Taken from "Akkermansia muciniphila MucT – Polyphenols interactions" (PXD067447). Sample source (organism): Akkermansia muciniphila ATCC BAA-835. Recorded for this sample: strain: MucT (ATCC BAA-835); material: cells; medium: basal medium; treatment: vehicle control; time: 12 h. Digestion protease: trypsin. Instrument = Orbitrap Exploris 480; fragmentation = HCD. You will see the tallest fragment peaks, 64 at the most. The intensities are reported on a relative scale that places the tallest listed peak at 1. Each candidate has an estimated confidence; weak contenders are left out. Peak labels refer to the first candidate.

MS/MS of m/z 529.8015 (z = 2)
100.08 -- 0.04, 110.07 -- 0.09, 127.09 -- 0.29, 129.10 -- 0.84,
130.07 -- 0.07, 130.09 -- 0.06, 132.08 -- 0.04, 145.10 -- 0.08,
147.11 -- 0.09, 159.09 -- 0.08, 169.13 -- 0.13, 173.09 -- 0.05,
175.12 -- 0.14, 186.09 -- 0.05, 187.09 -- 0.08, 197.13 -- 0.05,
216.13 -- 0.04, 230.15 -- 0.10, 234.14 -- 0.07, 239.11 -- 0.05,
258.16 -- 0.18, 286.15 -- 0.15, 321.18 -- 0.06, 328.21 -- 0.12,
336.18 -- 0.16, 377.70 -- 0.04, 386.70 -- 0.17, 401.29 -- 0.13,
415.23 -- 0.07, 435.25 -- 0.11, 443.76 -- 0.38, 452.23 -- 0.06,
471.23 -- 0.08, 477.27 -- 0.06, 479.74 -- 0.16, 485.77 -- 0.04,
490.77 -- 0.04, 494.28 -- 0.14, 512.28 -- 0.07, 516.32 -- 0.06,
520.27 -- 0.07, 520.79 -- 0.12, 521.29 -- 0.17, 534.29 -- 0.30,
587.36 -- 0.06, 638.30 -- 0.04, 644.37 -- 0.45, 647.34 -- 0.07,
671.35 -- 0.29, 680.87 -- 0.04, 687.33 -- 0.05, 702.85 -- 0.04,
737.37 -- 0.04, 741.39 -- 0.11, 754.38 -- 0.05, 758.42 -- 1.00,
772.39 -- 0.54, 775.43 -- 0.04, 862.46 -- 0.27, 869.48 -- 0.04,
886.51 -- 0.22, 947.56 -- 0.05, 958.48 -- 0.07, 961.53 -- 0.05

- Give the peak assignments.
  y7 758.42; y6 644.37; y8++ 443.76; y8 886.51; parent-NH3++ 521.29; y9++ 494.28; y1 175.12; y3 401.29; y8-NH3++ 435.25; y7-NH3 741.39; a2 145.10; b4 415.23; y4 516.32; b8-NH3 754.38; b2 173.09; y8-NH3 869.48; y9-NH3++ 485.77

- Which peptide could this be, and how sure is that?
  ATKNGADIIR (99%)

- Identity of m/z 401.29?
  The peak at m/z 401.29 is the ion y3, which here means the last 3 residues (IIR), charge 1+.